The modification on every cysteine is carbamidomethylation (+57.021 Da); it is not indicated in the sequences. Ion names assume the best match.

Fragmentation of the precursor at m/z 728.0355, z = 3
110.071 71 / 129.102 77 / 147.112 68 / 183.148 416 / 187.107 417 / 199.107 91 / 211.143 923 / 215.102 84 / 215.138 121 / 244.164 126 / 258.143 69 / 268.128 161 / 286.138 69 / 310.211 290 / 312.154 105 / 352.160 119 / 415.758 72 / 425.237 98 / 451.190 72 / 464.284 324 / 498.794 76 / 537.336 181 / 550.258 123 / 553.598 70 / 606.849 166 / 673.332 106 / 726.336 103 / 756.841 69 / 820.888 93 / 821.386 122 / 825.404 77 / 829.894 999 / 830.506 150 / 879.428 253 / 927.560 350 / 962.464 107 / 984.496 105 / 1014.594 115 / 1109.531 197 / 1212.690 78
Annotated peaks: 147.112: y(1)+, 726.336: y(6)+, 825.404: y(7)+, 962.464: y(8)+, 1109.531: y(9)+, 673.332: y(11)++, 829.894: y(14)++, 879.428: y(15)++, 984.496: y(17)++, 215.102: b(2)+, 312.154: b(3)+, 425.237: b(4)+, 129.102: y(1)-H2O+, 258.143: y(2)-NH3+, 820.888: y(14)-H2O++, 821.386: y(14)-NH3++, 187.107: a(2)+, 183.148: int. PL-CO, 199.107: int. PT, 211.143: int. PL, 310.211: int. VPL, 352.160: int. DHV, 451.190: int. PTDH, 550.258: int. PTDHV, 110.071: immonium H
Possible identities:
1) DVPLVPTDHVFHVNSSYQK - 99%
Modified residues: none; Elemental formula: C99H148N26O30; Monoisotopic mass: 2181.0855 Da; Matched intensity: 71%; Backbone bonds with an ion: 10 of 18; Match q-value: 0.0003; Protein: Aspartate aminotransferase (LOC116291719, A0A6P8HQA5)

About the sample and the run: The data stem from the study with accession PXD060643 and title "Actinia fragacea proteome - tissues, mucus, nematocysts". Material from Actinia fragacea was analysed. Sample details: extract: SDT buffer protein extract, trypsin digest. Protein digestion was performed with trypsin. Instrument of acquisition: Q Exactive HF.